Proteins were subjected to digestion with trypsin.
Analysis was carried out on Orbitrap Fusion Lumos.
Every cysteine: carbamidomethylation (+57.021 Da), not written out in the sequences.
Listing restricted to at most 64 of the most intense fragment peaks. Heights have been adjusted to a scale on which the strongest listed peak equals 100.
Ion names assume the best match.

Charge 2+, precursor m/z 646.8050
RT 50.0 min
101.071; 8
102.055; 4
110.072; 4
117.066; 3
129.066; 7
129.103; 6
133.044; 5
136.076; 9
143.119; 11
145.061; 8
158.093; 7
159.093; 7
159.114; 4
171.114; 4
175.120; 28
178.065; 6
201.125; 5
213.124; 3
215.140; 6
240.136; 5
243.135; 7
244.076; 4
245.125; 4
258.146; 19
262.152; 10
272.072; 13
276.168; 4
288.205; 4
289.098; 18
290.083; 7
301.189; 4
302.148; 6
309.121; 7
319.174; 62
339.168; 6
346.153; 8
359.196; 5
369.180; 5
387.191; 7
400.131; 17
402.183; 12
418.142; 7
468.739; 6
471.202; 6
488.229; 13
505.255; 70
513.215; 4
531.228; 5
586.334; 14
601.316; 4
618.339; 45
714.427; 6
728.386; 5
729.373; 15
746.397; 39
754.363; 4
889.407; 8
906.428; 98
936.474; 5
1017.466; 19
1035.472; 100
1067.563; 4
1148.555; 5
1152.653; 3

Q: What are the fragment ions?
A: 175.120 y1 +R; 262.152 y2 +S; 319.174 y3 +G; 505.255 y4 +W; 618.339 y5 +L; 746.397 y6 +Q; 906.428 y7 +C; 1035.472 y8 +E; 1148.555 y9 +I; 145.061 b2 +SG; 258.146 b3 +I; 387.191 b4 +E; 158.093 y1-NH3; 245.125 y2-NH3; 302.148 y3-NH3; 488.229 y4-NH3; 601.316 y5-NH3; 728.386 y6-H2O; 729.373 y6-NH3; 889.407 y7-NH3; 1017.466 y8-H2O; 240.136 b3-H2O; 369.180 b4-H2O; 117.066 a2; 359.196 a4; 143.119 int(GI-CO); 171.114 int(GI); 215.140 int(IE-CO); 243.135 int(IE); 272.072 int(EC-H2O); 289.098 int(CQ); 290.083 int(EC); 400.131 int(ECQ-H2O); 402.183 int(CQL); 418.142 int(ECQ); 531.228 int(IECQ); 101.071 immonium Q; 102.055 immonium E; 133.044 immonium C(cam); 159.093 immonium W

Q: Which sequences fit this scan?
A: SGIECQLWGSR, 0.99